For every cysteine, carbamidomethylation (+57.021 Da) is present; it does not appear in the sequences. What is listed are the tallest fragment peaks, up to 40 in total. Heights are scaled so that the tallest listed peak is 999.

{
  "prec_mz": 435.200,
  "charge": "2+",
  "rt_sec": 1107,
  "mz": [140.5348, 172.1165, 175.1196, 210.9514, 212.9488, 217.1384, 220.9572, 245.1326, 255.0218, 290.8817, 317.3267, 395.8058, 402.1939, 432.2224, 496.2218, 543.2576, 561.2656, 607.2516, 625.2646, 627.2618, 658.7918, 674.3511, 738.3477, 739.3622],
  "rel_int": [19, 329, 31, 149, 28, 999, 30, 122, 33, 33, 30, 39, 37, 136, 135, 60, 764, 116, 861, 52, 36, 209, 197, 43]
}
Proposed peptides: {"MIESM[+15.9949]SR": "secure, 99%"}
Modified residues: oxidation on M5 | Taxon: Homo sapiens | Stretches of unproven order: S4-S6
Peak annotations: y1+ = 175.1196 | a2+ = 217.1384 | b2+ = 245.1326 | y4-CH4SO+ = 432.2224 | y4+ = 496.2218 | y5-CH4SO+ = 561.2656 | y5-H2O+ = 607.2516 | y5+ = 625.2646 | y6-CH4SO+ = 674.3511 | y6+ = 738.3477

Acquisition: Biological source: Homo sapiens. The protease used was trypsin. Ion dissociation was performed by HCD.